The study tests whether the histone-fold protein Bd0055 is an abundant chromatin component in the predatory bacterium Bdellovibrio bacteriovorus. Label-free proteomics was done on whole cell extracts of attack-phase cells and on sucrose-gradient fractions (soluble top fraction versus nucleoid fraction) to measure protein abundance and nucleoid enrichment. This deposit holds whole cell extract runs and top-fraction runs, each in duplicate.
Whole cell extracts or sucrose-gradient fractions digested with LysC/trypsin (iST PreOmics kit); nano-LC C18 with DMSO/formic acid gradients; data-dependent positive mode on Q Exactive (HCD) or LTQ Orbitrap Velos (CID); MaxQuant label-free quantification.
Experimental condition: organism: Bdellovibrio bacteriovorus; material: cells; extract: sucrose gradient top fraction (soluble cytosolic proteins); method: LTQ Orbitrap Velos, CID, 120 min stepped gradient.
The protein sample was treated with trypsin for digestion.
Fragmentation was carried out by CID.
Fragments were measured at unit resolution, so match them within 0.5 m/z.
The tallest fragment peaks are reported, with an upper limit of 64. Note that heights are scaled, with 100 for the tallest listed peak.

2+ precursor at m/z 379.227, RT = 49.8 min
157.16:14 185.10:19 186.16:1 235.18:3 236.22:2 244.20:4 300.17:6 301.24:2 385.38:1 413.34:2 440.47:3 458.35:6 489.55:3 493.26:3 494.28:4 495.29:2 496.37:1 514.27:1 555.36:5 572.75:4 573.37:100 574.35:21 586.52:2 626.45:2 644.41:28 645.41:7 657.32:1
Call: LADLTPK (prob. 0.99)
PTMs: none
Formula: C34H60N8O11
Theoretical neutral mass: 756.4382 Da
Intensity explained: 86%
Bond coverage: 4 of 6
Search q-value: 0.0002
Stretches of unproven order: L4-T5, P6-K7
Annotation:
a2 157.16
b2 185.10
y2 244.20
b3 300.17
y4-H2O 440.47
y4 458.35
y5-H2O 555.36
y5 573.37
y5 M+1 574.35
y6 644.41
y6 M+1 645.41